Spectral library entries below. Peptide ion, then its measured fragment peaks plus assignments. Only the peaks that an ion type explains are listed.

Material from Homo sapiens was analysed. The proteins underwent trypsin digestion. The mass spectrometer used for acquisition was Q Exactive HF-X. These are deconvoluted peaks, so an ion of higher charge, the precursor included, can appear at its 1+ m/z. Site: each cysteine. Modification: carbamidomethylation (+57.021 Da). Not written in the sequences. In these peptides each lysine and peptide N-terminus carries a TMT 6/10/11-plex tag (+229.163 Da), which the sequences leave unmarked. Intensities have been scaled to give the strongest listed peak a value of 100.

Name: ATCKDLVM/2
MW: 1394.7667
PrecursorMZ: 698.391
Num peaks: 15
230.1707 95 cleaved tag
273.2130 8 a1
301.2080 12 b1
402.2558 5 b2
562.2860 2 b3
891.5508 3 a4
919.5451 3 b4
994.5311 3 y6
1034.5724 100 b5
1095.5758 4 y7
1119.6613 6 a6
1147.6565 29 b6
1218.7306 10 a7
1246.7255 15 b7
1395.7780 57 p
Est. probability: 99%